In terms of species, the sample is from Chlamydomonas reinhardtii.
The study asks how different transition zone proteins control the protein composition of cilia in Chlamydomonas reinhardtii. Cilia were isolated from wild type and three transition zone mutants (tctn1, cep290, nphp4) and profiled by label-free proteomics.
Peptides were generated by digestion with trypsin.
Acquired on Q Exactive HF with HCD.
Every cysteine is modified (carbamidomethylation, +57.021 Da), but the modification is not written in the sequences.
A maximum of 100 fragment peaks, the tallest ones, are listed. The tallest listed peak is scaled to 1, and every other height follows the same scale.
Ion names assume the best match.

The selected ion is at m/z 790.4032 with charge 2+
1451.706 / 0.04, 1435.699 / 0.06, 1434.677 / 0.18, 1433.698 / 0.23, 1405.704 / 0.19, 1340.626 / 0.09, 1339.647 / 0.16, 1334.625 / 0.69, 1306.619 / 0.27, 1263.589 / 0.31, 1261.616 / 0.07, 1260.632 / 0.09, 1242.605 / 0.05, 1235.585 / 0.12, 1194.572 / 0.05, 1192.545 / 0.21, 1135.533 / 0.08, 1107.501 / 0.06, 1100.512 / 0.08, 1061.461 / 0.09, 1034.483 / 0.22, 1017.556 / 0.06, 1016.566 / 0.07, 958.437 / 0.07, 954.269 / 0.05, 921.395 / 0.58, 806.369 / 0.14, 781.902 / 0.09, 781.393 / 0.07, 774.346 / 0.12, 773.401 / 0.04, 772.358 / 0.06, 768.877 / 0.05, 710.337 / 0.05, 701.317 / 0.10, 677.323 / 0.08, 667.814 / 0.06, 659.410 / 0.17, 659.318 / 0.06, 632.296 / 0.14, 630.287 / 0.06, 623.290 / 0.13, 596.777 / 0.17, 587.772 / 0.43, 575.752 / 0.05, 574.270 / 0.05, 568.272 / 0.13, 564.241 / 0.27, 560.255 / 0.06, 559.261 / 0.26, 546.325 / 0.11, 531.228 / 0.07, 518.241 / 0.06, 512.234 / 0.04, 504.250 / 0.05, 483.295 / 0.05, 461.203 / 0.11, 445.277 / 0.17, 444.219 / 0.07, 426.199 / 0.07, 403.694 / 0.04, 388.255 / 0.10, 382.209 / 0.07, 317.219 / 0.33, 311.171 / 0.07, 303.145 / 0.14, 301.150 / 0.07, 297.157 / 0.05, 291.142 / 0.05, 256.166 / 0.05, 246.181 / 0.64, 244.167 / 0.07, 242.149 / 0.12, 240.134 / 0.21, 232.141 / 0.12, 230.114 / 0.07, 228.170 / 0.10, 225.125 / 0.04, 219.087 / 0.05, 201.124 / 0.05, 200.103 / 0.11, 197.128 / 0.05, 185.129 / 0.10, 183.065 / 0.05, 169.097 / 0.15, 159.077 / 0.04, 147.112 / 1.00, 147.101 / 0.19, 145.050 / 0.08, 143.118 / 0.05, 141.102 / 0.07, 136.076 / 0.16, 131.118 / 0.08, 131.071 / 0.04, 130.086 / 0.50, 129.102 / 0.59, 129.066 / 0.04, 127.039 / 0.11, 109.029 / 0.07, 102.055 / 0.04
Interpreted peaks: 147.11 = y1 +K, 246.18 = y2 +V, 317.22 = y3 +A, 388.26 = y4 +A, 445.28 = y5 +G, 546.33 = y6 +T, 659.41 = y7 +L, 1016.57 = y10 +IED, 1260.63 = y12 +ED, 564.24 = b4, 677.32 = b5 +I, 806.37 = b6 +E, 921.40 = b7 +D, 461.20 = b7(2+), 1034.48 = b8 +L, 1135.53 = b9 +T, 568.27 = b9(2+), 1192.55 = b10 +G, 596.78 = b10(2+), 1263.59 = b11 +A, 632.30 = b11(2+), 1334.63 = b12 +A, 667.81 = b12(2+), 1433.70 = b13 +V, 129.10 = y1-H2O, 130.09 = y1-NH3, 228.17 = y2-H2O, 1242.61 = y12-H2O, 303.15 = b2-NH3, 659.32 = b5-H2O, 559.26 = b9-H2O(2+), 587.77 = b10-H2O(2+), 623.29 = b11-H2O(2+), 1235.59 = a11, 1405.70 = a13, 781.39 = p-H2O(2+), 129.07 = internal GA, 159.08 = internal TG, 200.10 = internal GAA, 230.11 = internal TGA, 242.15 = internal AAV, 301.15 = internal TGAA, 102.06 = imm(E), 136.08 = imm(Y)
Top hit: YREDIEDLTGAAVK
ID confidence: very strong
Elemental formula: C68H110N18O25 | Mass error: +1.8 ppm | Backbone bonds with an ion: 11 of 13 | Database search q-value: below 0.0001 | Source protein: Dynein gamma chain, flagellar outer arm (ODA2, Q39575) | Measured neutral mass: 1578.792 Da | Order not fixed by the main ion series: Y1-R2, E3-D4